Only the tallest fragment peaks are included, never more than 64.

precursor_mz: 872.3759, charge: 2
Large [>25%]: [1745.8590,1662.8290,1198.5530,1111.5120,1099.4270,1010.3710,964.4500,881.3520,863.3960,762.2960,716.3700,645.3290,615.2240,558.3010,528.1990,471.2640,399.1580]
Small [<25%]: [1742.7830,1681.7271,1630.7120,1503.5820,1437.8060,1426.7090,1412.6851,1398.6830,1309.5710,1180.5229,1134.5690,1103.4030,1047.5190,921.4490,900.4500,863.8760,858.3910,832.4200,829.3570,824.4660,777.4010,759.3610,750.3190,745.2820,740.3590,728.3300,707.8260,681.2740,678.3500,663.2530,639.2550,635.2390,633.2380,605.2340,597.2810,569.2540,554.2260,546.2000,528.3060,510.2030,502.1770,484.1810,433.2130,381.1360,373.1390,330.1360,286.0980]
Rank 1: (+42.01)-AESSESFTM(+15.99)ASSPAQR, 99%
PTMs: acetylation on the N-terminus and oxidation on M9
Monoisotopic mass: 1742.7417 Da
Intensity explained: 65%
Taxon: Homo sapiens
Precursor neutral mass: 1742.737 Da
Identified fragments:
- y4, 471.2640
- y5, 558.3010
- y6, 645.3290
- y7, 716.3700
- y8, 863.3960
- y9, 964.4500
- y10, 1111.5120
- y11, 1198.5530
- y13++, 707.8260
- y15, 1630.7120
- b3, 330.1360
- b5, 546.2000
- b6, 633.2380
- b8, 881.3520
- b10, 1099.4270
- y9-CH4SO, 900.4500
- y10-CH4SO, 1047.5190
- y11-H2O, 1180.5229
- y12-H2O, 1309.5710
- b4-H2O, 399.1580
- b5-H2O, 528.1990
- b6-H2O, 615.2240
- b7-H2O, 762.2960
- b9-H2O, 1010.3710
- parent-NH3++, 863.8760

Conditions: Taxon: Homo sapiens. Conditions of this sample: material: esophageal biopsy. The digest was prepared with trypsin. Instrument | timsTOF Pro 2.